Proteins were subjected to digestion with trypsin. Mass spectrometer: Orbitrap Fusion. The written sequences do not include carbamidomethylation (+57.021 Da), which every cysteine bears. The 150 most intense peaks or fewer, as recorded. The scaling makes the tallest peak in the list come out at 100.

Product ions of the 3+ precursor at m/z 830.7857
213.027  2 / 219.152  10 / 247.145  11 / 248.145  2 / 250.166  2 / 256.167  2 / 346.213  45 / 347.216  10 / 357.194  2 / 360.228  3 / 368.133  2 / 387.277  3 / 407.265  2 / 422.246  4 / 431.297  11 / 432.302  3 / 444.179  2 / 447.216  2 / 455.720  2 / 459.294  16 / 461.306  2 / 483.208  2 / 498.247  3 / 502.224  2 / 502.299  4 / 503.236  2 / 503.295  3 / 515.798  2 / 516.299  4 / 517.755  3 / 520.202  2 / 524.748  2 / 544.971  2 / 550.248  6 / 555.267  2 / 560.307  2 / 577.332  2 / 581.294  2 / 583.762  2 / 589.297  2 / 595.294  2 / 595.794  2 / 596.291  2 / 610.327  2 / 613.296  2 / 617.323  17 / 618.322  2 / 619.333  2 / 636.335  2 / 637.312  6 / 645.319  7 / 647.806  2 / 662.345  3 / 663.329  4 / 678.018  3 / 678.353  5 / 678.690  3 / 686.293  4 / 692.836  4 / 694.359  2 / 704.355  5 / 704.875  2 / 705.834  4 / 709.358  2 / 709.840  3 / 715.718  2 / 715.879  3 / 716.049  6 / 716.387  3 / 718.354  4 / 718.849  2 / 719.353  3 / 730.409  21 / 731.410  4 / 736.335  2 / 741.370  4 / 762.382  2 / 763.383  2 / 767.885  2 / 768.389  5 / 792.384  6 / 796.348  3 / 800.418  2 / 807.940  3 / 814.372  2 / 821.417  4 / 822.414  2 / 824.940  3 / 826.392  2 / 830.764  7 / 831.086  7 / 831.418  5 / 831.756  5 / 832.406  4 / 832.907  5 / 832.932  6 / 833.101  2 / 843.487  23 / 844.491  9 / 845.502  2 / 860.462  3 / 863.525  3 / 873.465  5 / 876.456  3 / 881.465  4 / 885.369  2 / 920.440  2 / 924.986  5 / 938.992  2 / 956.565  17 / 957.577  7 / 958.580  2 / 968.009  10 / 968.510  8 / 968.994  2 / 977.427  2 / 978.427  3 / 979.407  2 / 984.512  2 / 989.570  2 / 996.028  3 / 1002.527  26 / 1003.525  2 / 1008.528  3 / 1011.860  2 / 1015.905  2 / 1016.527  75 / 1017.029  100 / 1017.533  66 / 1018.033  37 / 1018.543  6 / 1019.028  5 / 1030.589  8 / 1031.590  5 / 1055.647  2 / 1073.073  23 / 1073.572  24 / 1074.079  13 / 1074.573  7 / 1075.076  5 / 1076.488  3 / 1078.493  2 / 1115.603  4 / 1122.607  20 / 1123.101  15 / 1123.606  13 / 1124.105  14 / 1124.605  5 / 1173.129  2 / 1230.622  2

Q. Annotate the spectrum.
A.
387.28,y(3) +VIR
502.30,y(4) +D
617.32,y(5) +D
730.41,y(6) +I
843.49,y(7) +L
422.25,y(7)(2+)
956.57,y(8) +I
1055.65,y(9) +V
968.01,y(16)(2+)
1016.53,y(17)(2+) +P
1073.07,y(18)(2+) +L
715.72,y(18)(3+)
1122.61,y(19)(2+) +V
247.15,b(2) +FV
346.21,b(3) +V
459.29,b(4) +L
718.35,b(12)(2+)
767.89,b(13)(2+) +V
357.19,y(6)-NH3(2+)
709.36,b(12)-H2O(2+)
709.84,b(12)-NH3(2+)
219.15,a(2)
431.30,a(4)
686.29,int. PSEDEK
347.22,b(3) iso1
432.30,a(4) iso1
618.32,y(5) iso1
716.05,y(18)(3+) iso1
716.39,y(18)(3+) iso2
718.85,b(12)(2+) iso1
719.35,b(12)(2+) iso2
731.41,y(6) iso1
844.49,y(7) iso1
968.51,y(16)(2+) iso1
1017.03,y(17)(2+) iso1
1017.53,y(17)(2+) iso2
1018.03,y(17)(2+) iso3
1073.57,y(18)(2+) iso1
1074.08,y(18)(2+) iso2
1074.57,y(18)(2+) iso3
1123.10,y(19)(2+) iso1
1123.61,y(19)(2+) iso2
1124.11,y(19)(2+) iso3

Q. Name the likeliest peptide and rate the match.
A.
1. FVVLPSEDEKQYVILIDDVIR (confident, 99%)